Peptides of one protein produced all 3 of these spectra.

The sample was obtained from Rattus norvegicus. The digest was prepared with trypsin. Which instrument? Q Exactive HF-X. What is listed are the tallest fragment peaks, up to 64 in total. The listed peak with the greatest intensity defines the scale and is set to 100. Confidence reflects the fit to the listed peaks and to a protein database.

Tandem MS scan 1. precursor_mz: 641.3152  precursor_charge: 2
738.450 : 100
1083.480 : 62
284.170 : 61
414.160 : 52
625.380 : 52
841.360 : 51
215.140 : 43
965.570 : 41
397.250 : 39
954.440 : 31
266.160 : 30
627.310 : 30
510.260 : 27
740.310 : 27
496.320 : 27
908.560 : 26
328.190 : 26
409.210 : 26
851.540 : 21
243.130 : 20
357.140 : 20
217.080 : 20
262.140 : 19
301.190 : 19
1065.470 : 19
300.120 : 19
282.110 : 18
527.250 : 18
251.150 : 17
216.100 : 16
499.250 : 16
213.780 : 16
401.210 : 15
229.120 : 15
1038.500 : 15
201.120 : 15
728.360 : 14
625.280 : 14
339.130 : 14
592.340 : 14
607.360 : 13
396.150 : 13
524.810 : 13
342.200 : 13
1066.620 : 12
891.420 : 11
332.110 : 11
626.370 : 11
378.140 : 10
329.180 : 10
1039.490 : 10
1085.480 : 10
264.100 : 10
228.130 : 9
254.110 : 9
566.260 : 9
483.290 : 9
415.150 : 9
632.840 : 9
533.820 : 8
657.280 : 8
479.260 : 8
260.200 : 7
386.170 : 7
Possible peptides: {"VVELTDDTFDK": "high"}
Ions assigned: 262.140 (y2) | 409.210 (y3) | 510.260 (y4) | 625.280 (y5) | 740.310 (y6) | 841.360 (y7) | 954.440 (y8) | 1083.480 (y9) | 328.190 (b3) | 1065.470 (y9-H2O) | 332.110 (int(TDD)) | 342.200 (int(VEL))

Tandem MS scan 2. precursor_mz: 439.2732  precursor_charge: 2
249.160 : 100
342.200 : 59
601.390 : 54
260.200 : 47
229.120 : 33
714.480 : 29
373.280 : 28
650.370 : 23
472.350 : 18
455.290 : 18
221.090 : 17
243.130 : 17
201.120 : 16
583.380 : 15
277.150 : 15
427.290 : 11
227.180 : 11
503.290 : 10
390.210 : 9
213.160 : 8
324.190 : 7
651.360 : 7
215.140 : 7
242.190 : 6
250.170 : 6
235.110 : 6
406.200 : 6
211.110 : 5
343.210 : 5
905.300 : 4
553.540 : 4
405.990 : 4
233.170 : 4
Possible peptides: {"YLEVLLK": "high"}
Ions assigned: 260.200 (y2) | 373.280 (y3) | 472.350 (y4) | 601.390 (y5) | 714.480 (y6) | 277.150 (b2) | 406.200 (b3) | 583.380 (y5-H2O) | 249.160 (a2) | 211.110 (int(EV-H2O)) | 213.160 (int(VL)) | 229.120 (int(EV)) | 324.190 (int(LEV-H2O)) | 342.200 (int(LEV)) | 455.290 (int(LEVL))

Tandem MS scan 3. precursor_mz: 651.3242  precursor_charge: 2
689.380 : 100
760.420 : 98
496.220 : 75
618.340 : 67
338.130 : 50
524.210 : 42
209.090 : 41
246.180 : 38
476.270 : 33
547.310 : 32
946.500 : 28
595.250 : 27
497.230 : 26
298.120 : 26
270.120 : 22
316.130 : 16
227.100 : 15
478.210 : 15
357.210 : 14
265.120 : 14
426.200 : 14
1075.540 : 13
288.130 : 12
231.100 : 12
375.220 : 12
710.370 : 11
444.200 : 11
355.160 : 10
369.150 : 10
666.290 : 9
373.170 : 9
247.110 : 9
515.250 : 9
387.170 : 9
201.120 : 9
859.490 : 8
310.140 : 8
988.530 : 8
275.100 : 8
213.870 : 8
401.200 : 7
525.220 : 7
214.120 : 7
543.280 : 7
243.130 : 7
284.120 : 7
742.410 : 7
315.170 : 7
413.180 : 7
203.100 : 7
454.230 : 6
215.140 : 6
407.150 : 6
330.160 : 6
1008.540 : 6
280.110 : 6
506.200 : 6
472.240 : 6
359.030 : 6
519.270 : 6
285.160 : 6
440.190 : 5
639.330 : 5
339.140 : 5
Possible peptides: {"EPEWAAAATEVK": "high"}
Ions assigned: 246.180 (y2) | 375.220 (y3) | 476.270 (y4) | 547.310 (y5) | 618.340 (y6) | 689.380 (y7) | 760.420 (y8) | 946.500 (y9) | 1075.540 (y10) | 227.100 (b2) | 357.210 (y3-H2O) | 742.410 (y8-H2O) | 209.090 (b2-H2O) | 338.130 (b3-H2O) | 524.210 (b4-H2O) | 595.250 (b5-H2O) | 666.290 (b6-H2O) | 214.120 (int(AAA)) | 298.120 (int(EW-H2O)) | 316.130 (int(EW)) | 373.170 (int(AATE)) | 401.200 (int(ATEV)) | 413.180 (int(PEW))

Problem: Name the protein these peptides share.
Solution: Protein disulfide-isomerase A6 (Pdia6, Q63081).

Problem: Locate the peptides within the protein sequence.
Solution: VVELTDDTFDK (162-172), EPEWAAAATEVK (197-208), YLEVLLK (316-322).

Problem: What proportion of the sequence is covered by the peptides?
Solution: Residue count: 30 covered of 440 total (7%).